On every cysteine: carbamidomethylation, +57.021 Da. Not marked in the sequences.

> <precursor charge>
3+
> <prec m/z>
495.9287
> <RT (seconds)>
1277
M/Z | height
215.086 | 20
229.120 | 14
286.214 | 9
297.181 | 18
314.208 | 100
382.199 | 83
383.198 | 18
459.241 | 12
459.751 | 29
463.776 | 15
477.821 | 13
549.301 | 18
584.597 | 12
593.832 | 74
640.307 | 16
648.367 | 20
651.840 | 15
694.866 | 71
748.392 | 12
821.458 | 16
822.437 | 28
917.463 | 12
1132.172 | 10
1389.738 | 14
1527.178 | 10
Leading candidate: PSDLRPGDVSSK(lac)R
How sure: 90%
Mods: lactylation on K12 | Formula: C61H104N20O23 | Calculated monoisotopic mass: 1484.7583 Da | Error: +4.0 ppm | Share of listed intensity explained: 46% | Backbone bonds with an ion: 6 of 12 | Source protein: Caldesmon (CALD1, Q05682) | Organism: Homo sapiens | Precursor neutral mass: 1484.764 Da
Matched peaks:
- 229.12: int(DL)
- 382.20: y6++
- 459.24: y8++
- 549.30: y4
- 593.83: y10++
- 648.37: y5
- 694.87: y12++
- 917.46: y8

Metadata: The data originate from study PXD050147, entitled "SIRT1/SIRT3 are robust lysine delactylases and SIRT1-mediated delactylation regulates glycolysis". Sample species: Homo sapiens. Recorded for this sample: strain: HepG2; material: cells; health: hepatoblastoma; genotype: SIRT1 knockout; extract: lysine lactylation peptide enrichment (pan anti-Kla). The enzyme used for digestion was trypsin. Mass spectrometer: Q Exactive HF. Fragmentation method: HCD.